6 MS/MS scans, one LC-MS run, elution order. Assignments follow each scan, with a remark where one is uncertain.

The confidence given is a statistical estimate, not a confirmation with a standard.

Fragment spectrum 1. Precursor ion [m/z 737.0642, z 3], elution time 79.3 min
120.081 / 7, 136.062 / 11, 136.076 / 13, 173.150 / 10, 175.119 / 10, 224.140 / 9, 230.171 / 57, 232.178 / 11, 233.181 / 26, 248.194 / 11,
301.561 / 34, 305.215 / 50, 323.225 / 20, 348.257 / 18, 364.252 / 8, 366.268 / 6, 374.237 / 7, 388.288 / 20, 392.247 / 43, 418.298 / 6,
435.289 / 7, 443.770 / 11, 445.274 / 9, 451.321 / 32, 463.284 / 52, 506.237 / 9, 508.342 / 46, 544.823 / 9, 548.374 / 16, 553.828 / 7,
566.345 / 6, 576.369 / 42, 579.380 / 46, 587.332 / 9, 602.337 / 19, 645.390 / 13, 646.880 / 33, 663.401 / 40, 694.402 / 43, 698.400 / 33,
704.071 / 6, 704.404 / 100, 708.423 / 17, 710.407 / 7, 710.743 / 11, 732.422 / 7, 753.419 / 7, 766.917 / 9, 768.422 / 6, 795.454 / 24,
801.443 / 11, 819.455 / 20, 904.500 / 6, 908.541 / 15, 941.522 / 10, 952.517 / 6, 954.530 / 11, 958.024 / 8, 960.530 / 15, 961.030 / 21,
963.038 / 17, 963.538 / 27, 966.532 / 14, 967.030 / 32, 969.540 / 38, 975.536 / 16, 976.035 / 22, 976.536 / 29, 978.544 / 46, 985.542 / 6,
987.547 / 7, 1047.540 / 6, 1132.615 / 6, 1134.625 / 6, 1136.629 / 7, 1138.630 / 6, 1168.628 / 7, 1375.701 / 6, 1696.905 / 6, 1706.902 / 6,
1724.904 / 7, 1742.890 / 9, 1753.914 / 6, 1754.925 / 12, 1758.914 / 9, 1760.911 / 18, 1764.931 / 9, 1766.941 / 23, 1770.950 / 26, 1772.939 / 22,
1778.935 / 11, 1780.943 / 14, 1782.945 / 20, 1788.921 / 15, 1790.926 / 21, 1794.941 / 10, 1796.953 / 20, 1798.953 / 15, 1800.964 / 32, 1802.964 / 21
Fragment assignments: 305.215 [cleaved tag], 364.252 [a_1], 392.247 [b_1], 435.289 [a_2], 445.274 [b_2-H2O], 451.321 [y_1], 463.284 [b_2], 508.342 [y_2], 544.823 [b_8-H3PO4 2+], 548.374 [a_3], 576.369 [b_3], 579.380 [y_3], 602.337 [b_9-H3PO4 2+], 645.390 [b_4-H2O], 646.880 [y_9 2+], 663.401 [b_4], 704.404 [precursor-H3PO4 3+], 708.423 [y_4], 732.422 [b_5-H2O], 766.917 [b_12-H3PO4 2+], 768.422 [y_12-H3PO4 2+], 795.454 [y_5], 819.455 [b_6-H3PO4], 908.541 [y_6]
Proposed peptides:
- (tmtpro)-SALSSS(ph)LRDLSEAGK(tmtpro): 80%
- (tmtpro)-SALSS(ph)SLRDLSEAGK(tmtpro): 15%
Positional isomers that this scan does not fully resolve.

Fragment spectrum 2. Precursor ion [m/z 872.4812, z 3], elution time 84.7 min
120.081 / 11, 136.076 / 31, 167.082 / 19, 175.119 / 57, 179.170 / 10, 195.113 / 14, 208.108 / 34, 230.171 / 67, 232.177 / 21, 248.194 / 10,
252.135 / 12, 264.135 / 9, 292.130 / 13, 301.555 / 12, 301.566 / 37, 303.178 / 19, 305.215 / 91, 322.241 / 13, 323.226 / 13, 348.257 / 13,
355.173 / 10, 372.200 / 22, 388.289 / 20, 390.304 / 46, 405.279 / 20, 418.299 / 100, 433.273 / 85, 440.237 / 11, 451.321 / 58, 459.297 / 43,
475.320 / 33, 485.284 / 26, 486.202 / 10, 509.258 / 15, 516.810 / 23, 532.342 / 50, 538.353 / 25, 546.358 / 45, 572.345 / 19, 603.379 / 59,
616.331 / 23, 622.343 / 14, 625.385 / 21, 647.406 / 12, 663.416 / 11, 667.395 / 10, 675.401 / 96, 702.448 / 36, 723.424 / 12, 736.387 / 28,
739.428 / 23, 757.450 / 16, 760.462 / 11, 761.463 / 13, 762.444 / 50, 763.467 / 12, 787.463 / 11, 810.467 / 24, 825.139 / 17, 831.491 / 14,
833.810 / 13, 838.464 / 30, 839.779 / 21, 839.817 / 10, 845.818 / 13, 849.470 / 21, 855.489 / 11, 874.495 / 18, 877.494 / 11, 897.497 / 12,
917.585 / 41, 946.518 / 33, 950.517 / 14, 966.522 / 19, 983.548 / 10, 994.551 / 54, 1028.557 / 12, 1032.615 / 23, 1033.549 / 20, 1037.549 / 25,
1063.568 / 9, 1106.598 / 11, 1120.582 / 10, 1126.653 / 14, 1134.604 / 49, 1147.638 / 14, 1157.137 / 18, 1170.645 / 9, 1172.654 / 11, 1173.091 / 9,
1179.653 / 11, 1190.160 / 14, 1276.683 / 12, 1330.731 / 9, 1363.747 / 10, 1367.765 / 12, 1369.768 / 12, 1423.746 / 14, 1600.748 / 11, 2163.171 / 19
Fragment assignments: 305.215 [cleaved tag], 390.304 [a_1], 418.299 [b_1], 451.321 [y_1], 475.320 [b_2], 532.342 [b_3], 538.353 [y_2], 572.345 [b_9 2+], 625.385 [y_3], 739.428 [y_4], 762.444 [b_13-H3PO4 2+], 787.463 [b_6], 810.467 [y_5], 839.817 [precursor-H3PO4 3+], 874.495 [b_7], 897.497 [y_6], 994.551 [y_7], 1063.568 [y_8-H3PO4], 1126.653 [b_9-NH3]
Proposed peptides:
- (tmtpro)-LGGPSASLRPLTS(ph)PSANSSK(tmtpro): 85%
- other: 15%
Formula: C97[13C]14H190N27[15N]4O38P; Precursor error: +9.2 ppm; Bonds covered: 13 of 19

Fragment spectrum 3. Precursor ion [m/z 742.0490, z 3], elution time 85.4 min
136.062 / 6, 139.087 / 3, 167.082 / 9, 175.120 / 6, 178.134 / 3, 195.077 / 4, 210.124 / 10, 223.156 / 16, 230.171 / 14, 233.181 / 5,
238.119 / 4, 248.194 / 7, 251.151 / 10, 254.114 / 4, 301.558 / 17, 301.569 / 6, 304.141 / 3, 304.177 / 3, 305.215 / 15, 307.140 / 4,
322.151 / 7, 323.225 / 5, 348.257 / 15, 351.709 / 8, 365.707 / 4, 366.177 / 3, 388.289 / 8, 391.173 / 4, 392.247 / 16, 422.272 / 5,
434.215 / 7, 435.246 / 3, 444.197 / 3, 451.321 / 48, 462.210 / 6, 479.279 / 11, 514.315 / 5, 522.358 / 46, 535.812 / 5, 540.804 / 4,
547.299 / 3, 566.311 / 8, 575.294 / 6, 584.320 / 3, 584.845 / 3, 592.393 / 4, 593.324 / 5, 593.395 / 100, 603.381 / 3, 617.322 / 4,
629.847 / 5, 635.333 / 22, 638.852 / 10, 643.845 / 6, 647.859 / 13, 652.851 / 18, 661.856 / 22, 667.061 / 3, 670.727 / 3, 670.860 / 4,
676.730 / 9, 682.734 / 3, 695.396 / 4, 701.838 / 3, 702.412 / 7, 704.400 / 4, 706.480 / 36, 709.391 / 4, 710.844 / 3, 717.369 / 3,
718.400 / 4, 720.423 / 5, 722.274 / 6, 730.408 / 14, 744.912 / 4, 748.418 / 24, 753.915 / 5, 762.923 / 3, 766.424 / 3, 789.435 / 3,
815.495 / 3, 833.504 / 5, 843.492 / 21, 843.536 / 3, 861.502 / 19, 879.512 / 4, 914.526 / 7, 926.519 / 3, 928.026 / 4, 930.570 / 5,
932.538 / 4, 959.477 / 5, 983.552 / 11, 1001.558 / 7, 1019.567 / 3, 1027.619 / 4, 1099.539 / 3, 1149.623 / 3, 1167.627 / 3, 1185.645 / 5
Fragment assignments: 223.156 [internal-HI-CO], 251.151 [internal-HI], 304.141 [internal-PSH-H2O], 305.215 [cleaved tag], 322.151 [internal-PSH], 392.247 [b_1], 422.272 [y_5 2+], 451.321 [y_1], 479.279 [b_2], 514.315 [y_7 2+], 522.358 [y_2], 566.311 [b_3], 593.395 [y_3], 635.333 [b_4-H3PO4], 706.480 [y_4], 709.391 [precursor-H3PO4 3+], 710.844 [b_11-H3PO4 2+], 748.418 [b_5-H3PO4], 843.536 [y_5], 861.502 [b_6-H3PO4], 930.570 [y_6], 932.538 [b_7-H3PO4], 959.477 [b_6], 1027.619 [y_7], 1099.539 [b_8-H3PO4]
Proposed peptides:
- (tmtpro)-SSSS(ph)LLAS(ph)PSHIAAK(tmtpro): 95%
Formula: C78[13C]14H158N20[15N]4O34P2; Precursor error: +2.4 ppm; Bonds covered: 11 of 14

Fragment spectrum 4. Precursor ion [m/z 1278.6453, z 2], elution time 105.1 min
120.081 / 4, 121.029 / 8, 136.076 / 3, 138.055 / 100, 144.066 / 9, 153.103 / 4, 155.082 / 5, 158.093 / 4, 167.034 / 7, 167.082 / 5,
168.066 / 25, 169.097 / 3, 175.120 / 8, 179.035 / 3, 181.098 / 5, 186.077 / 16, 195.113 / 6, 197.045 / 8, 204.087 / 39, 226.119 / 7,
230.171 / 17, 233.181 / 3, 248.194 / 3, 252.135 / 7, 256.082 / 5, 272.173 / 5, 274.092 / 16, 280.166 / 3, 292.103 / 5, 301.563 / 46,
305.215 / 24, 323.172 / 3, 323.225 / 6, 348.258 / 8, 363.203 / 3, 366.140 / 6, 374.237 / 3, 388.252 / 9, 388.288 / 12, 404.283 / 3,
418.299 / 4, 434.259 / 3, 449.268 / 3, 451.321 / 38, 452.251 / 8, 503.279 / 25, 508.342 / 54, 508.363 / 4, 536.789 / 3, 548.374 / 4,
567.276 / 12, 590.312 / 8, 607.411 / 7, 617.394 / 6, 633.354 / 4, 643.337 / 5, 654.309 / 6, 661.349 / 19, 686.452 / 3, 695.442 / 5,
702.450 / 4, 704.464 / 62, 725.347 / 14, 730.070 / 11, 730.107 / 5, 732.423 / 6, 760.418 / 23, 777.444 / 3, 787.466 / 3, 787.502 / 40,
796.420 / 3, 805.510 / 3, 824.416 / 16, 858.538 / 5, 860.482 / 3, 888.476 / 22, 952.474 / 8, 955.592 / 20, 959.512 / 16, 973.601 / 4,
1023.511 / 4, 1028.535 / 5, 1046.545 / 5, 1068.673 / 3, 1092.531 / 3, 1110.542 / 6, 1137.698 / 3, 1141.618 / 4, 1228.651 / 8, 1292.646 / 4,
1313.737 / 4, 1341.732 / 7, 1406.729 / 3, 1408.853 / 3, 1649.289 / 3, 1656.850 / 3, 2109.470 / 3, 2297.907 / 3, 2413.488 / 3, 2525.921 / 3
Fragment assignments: 305.215 [cleaved tag], 451.321 [y_1], 452.251 [b_1], 503.279 [b_2-CH4SO], 508.342 [y_2], 567.276 [b_2], 590.312 [b_3-CH4SO], 607.411 [y_3], 654.309 [b_3], 661.349 [b_4-CH4SO], 686.452 [y_4-H2O], 704.464 [y_4], 725.347 [b_4], 760.418 [b_5-CH4SO], 787.502 [y_5-H3PO4], 796.420 [a_5], 824.416 [b_5], 858.538 [y_6-H3PO4], 888.476 [b_6-CH4SO], 952.474 [b_6], 955.592 [y_7-H3PO4], 959.512 [b_7-CH4SO], 1023.511 [b_7], 1046.545 [b_8-CH4SO], 1068.673 [y_8-H3PO4], 1092.531 [b_8-H2O], 1110.542 [b_8], 1292.646 [b_10-H3PO4]
Proposed peptides:
- (tmtpro)-M(ox)DSAVQASLS(ph)LPAT(ph)PVGK(tmtpro): 90%
- (tmtpro)-M(ox)DSAVQAS(ph)LSLPAT(ph)PVGK(tmtpro): 5%
Positional isomers that this scan does not fully resolve.
Formula: C92[13C]14H182N22[15N]4O39P2S; Precursor error: +6.1 ppm; Bonds covered: 12 of 17

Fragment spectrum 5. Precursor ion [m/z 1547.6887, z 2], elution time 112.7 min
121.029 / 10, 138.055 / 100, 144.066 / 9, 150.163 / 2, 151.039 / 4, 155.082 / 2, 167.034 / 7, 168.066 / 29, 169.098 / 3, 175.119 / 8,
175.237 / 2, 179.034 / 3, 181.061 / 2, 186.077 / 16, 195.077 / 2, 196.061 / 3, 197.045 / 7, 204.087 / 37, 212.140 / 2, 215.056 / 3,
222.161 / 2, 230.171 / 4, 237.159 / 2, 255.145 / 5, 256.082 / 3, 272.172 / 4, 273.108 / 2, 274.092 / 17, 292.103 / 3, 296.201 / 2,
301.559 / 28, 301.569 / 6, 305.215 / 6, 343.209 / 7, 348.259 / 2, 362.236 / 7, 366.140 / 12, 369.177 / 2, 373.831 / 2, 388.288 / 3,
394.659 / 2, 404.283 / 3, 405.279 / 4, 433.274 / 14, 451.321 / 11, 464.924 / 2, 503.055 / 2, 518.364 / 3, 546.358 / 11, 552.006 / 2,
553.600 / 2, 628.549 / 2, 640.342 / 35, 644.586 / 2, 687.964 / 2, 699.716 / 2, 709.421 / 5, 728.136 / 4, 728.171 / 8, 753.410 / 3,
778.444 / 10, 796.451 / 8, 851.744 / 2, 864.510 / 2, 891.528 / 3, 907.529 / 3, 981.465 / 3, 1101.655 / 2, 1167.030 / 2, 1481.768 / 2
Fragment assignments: 175.119 [y_1], 255.145 [y_2-NH3], 272.172 [y_2], 305.215 [cleaved tag], 343.209 [y_3], 362.236 [b_1], 369.177 [internal-PAEA], 405.279 [a_2], 433.274 [b_2], 518.364 [a_3], 546.358 [b_3], 640.342 [y_6], 709.421 [b_4], 778.444 [b_5-H2O], 796.451 [b_5], 891.528 [b_6-H2O], 981.465 [y_9], 1101.655 [b_8-H2O]
Proposed peptides:
- (tmtpro)-GAIYSIPIS(ph)EDGGGGSST(ph)PEDPAEAPR: 15%
- (tmtpro)-GAIYS(ph)IPISEDGGGGSST(ph)PEDPAEAPR: 15%
- (tmtpro)-GAIYSIPISEDGGGGS(ph)ST(ph)PEDPAEAPR: 10%
- (tmtpro)-GAIYSIPISEDGGGGSS(ph)T(ph)PEDPAEAPR: 10%
- other: 50%
Positional isomers that this scan does not fully resolve.

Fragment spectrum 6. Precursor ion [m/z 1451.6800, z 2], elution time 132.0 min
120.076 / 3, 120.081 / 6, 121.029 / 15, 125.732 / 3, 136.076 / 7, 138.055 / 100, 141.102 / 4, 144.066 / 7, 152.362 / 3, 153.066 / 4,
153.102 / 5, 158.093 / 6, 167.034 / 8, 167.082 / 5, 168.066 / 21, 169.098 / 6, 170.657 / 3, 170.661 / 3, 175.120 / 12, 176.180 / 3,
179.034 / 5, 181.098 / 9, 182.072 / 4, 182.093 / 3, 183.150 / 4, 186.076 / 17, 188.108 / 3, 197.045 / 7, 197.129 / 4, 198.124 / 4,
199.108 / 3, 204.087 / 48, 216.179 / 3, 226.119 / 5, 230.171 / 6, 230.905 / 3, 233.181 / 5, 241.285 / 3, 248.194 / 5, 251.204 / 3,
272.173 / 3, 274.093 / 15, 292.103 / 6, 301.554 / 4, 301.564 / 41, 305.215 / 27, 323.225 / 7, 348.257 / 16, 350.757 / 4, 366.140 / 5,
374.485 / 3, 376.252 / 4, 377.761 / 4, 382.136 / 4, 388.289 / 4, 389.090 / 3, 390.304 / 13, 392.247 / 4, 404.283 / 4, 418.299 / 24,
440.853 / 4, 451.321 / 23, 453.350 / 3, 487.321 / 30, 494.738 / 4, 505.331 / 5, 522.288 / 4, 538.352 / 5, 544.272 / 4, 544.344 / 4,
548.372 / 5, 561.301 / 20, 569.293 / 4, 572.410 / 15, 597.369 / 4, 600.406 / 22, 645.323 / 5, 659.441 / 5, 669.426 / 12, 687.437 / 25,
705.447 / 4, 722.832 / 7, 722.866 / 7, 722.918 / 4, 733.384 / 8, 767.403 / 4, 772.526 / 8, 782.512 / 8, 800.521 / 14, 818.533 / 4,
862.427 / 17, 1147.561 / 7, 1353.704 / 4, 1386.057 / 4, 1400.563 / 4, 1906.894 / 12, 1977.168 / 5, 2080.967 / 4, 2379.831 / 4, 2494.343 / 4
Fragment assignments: 136.076 [immonium Y], 158.093 [y_1-NH3], 175.120 [y_1], 305.215 [cleaved tag], 382.136 [internal-S(ph)LT], 390.304 [a_1], 418.299 [b_1], 487.321 [b_2-H2O], 505.331 [b_2], 544.272 [y_5-NH3], 561.301 [y_5], 600.406 [b_3-H2O], 645.323 [y_6-NH3], 687.437 [b_4-H2O], 705.447 [b_4], 733.384 [y_7], 800.521 [b_5-H2O], 818.533 [b_5], 862.427 [y_8], 1147.561 [y_11]
Proposed peptides:
- (tmtpro)-LSISLPS(ph)YES(ph)LTGLDEATPTSTR: 15%
- (tmtpro)-LSISLPS(ph)Y(ph)ESLTGLDEATPTSTR: 15%
- (tmtpro)-LSISLPSY(ph)ES(ph)LTGLDEATPTSTR: 10%
- (tmtpro)-LS(ph)ISLPSYES(ph)LTGLDEATPTSTR: 10%
- other: 50%
Positional isomers that this scan does not fully resolve.

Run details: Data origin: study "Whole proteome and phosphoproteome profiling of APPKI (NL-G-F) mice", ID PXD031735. Organism(s): Mus musculus. Brains lysed, digested, labeled with 16 TMT tags and pooled; basic pH RP fractionation, 95% phosphopeptide enrichment and 5% whole proteome; nano-LC 2.5 h (proteome) or 4 h (phospho) gradient on Q Exactive HF. Sample conditions: material: brain. Protease: trypsin. Spectra from Q Exactive HF, fragmentation method HCD.